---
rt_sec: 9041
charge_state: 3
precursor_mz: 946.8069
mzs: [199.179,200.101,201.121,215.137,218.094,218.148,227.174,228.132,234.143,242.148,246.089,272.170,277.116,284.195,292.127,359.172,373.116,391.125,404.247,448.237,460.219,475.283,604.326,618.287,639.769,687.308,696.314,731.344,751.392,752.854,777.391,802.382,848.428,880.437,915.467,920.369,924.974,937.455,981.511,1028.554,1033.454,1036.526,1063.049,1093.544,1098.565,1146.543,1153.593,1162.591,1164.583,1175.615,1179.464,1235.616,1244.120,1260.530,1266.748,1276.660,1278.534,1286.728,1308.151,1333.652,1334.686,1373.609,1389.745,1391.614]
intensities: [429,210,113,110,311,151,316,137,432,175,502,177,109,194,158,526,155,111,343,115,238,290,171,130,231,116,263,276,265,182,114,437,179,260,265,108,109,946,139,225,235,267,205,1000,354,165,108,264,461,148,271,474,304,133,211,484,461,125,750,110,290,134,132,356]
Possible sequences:
#1 NMITGTSQADCGVLIVAAGVGEFEAGISK - 99%
Elemental formula: C121H200N32O42S2
Mass error: +1.7 ppm
Share of listed intensity explained: 59%
Cleavages seen: 19 of 28
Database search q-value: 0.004
Protein match: Elongation factor 1-alpha (LOC115578801, A0A671YTV1)
Taxon: Sparus aurata
Order not fixed by the main ion series: N1-M2, G5-T6, S7-G12, G26-I27, S28-K29
Peak assignments: y11 1093.544, y9 937.455, b3 359.172, b2 246.089, y13 1235.616, b13 1278.534, y12 1164.583, y2 234.143, internal LI-CO 199.179, b14 1391.614, y4 404.247, internal LI 227.174, a2 218.094, y5 475.283, y14 1334.686, b12 1179.464, y10 1036.526, y7 751.392, y8 880.437, b4 460.219, internal QA 200.101, internal IVA 284.195, internal VAA 242.148, y6 604.326, internal AGV 228.132, b14-H2O 1373.609, b13-H2O 1260.530, b6 618.287, b7-H2O 687.308, internal IS 201.121, internal IT 215.137, internal EF 277.116

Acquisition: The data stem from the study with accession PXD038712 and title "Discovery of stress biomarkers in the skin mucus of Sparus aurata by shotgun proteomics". The material is from Sparus aurata. Sample details: material: skin mucus; treatment: hypoxia. The protein sample was treated with trypsin for digestion. MS instrument: Q Exactive.